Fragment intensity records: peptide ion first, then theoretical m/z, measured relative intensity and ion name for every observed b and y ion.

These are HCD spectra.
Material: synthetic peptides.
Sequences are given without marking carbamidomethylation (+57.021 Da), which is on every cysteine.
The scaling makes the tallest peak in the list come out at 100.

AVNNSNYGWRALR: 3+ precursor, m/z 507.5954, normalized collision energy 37
171.113 : 14 b2
175.119 : 24 y1
258.174 : 1 y4++
285.156 : 1 b3
288.203 : 2 y2
351.214 : 2 y5++
359.240 : 8 y3
379.725 : 8 y6++
461.256 : 8 y7++
518.278 : 11 y8++
561.794 : 22 y9++
618.815 : 29 y10++
675.837 : 100 y11++
725.371 : 3 y12++
758.442 : 2 y6
921.505 : 1 y7

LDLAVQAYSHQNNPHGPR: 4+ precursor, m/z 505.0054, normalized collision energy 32
175.119 : 6 y1
229.118 : 87 b2
233.630 : 2 y4++
272.172 : 8 y2
282.156 : 11 y5++
329.193 : 31 y3
339.178 : 1 y6++
342.202 : 14 b3
352.841 : 2 y9+++
381.852 : 2 y10+++
396.199 : 1 y7++
413.239 : 5 b4
436.206 : 5 y11+++
459.885 : 7 y12+++
460.228 : 9 y8++
466.252 : 8 y4
502.571 : 11 y13+++
512.308 : 1 b5
528.758 : 30 y9++
535.594 : 20 y14+++
559.273 : 12 y15+++
563.305 : 35 y5
572.274 : 36 y10++
596.968 : 5 y16+++
635.310 : 1 y17+++
653.805 : 45 y11++
677.348 : 10 y6
689.324 : 100 y12++
753.353 : 54 y13++
791.391 : 20 y7
802.887 : 38 y14++
838.406 : 33 y15++
919.449 : 19 y8
1056.508 : 7 y9
1143.540 : 7 y10
1306.604 : 2 y11
1377.641 : 1 y12

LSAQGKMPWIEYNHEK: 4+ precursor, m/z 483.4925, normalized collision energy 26
147.113 : 8 y1
201.123 : 26 b2
207.111 : 1 y3++
276.155 : 8 y2
345.664 : 9 y5++
405.865 : 13 y9+++
407.218 : 4 b8++
410.185 : 11 y6++
413.214 : 9 y3
457.241 : 2 b5
466.727 : 19 y7++
500.258 : 12 b9++
511.250 : 7 y12+++
527.257 : 16 y4
553.936 : 17 y13+++
559.767 : 7 y8++
577.615 : 34 y14+++
585.336 : 3 b6
606.626 : 82 y15+++
608.293 : 42 y9++
673.814 : 12 y10++
690.321 : 57 y5
716.376 : 9 b7
737.861 : 2 y11++
766.372 : 51 y12++
819.363 : 100 y6
830.401 : 18 y13++
932.447 : 38 y7
999.508 : 7 b9
1118.526 : 7 y8
1215.579 : 14 y9

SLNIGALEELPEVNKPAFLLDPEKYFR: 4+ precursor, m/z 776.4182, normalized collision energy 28
175.119 : 2 y1
201.123 : 32 b2
243.129 : 9 y3++
307.176 : 1 y4++
315.166 : 72 b3
322.187 : 1 y2
420.224 : 16 y6++
428.250 : 16 b4
477.738 : 2 y7++
485.272 : 4 b5
534.280 : 2 y8++
556.309 : 6 b6
579.982 : 1 y14+++
590.822 : 1 y9++
613.005 : 1 y15+++
664.356 : 1 y10++
669.393 : 2 b7
688.370 : 28 y17+++
699.874 : 1 y11++
726.065 : 10 y18+++
742.388 : 1 y5
748.401 : 7 y12++
769.079 : 8 y19+++
798.436 : 1 b8
812.093 : 16 y20+++
839.441 : 21 y6
849.788 : 22 y21+++
869.470 : 7 y14++
873.467 : 10 y22+++
873.474 : 10 b24+++
892.474 : 66 y23+++
919.004 : 5 y15++
927.478 : 1 b9
930.169 : 11 y24+++
954.468 : 6 y7
968.183 : 10 y25+++
976.851 : 1 b26+++
983.525 : 3 y16++
1032.052 : 100 y17++
1040.562 : 1 b10
1067.552 : 4 y8
1088.594 : 13 y18++
1153.115 : 8 y19++
1180.636 : 1 y9
1217.636 : 7 y20++
1274.178 : 2 y21++
1309.697 : 1 y22++
1309.707 : 1 b24++
1327.704 : 1 y10
1338.208 : 3 y23++
1398.742 : 1 y11
1495.794 : 6 y12
1623.889 : 1 y13
1837.001 : 1 y15

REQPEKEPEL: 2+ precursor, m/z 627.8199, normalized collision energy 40
358.197 : 54 y3
414.210 : 57 b3
449.225 : 39 b7++
497.751 : 17 b8++
640.305 : 84 b5
768.400 : 79 b6
897.442 : 100 b7

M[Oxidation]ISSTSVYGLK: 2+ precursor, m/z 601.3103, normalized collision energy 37
147.113 : 40 y1
260.197 : 21 y2
261.127 : 44 b2
317.218 : 64 y3
348.159 : 18 b3
480.282 : 100 y4
579.350 : 18 y5
666.382 : 28 y6
767.430 : 13 y7
854.462 : 28 y8
941.494 : 93 y9
1054.578 : 10 y10

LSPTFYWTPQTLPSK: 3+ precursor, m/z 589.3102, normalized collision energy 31
147.113 : 35 y1
201.123 : 71 b2
234.145 : 20 y2
331.198 : 100 y3
385.724 : 37 y7++
444.282 : 7 y4
545.329 : 15 y5
709.356 : 18 b6
770.441 : 40 y7
871.488 : 12 y8
895.435 : 7 b7
996.483 : 9 b8

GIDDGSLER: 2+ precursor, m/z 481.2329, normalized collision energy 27
171.113 : 33 b2
175.119 : 5 y1
281.153 : 1 y5++
286.140 : 8 b3
304.162 : 3 y2
338.667 : 1 y6++
396.180 : 1 y7++
401.167 : 2 b4
417.246 : 6 y3
452.722 : 1 y8++
504.278 : 6 y4
545.220 : 1 b6
561.299 : 28 y5
658.304 : 1 b7
676.326 : 24 y6
791.353 : 100 y7

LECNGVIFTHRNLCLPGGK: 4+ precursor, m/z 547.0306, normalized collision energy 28
147.113 : 14 y1
243.134 : 34 b2
261.156 : 7 y3
358.208 : 16 y4
467.247 : 13 y12+++
504.942 : 13 y13+++
507.779 : 9 y9++
556.972 : 9 y15+++
572.277 : 7 b14+++
574.229 : 14 b5
576.309 : 14 y10++
594.986 : 9 y16+++
626.833 : 36 y11++
631.323 : 8 y6
648.329 : 100 y17+++
661.329 : 10 b17+++
691.344 : 51 y18+++
700.367 : 94 y12++
756.909 : 63 y13++
806.443 : 9 y14++
834.954 : 30 y15++
891.975 : 15 y16++

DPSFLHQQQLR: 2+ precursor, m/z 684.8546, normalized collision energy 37
175.119 : 24 y1
213.087 : 15 b2
288.203 : 7 y2
300.119 : 28 b3
405.222 : 34 y6++
416.262 : 9 y3
447.187 : 6 b4
461.764 : 6 y7++
535.299 : 5 y8++
544.320 : 26 y4
560.271 : 5 b5
578.815 : 8 y9++
627.341 : 17 y10++
672.379 : 63 y5
697.330 : 3 b6
809.438 : 100 y6
825.389 : 1 b7
922.522 : 48 y7
1069.590 : 20 y8
1156.622 : 20 y9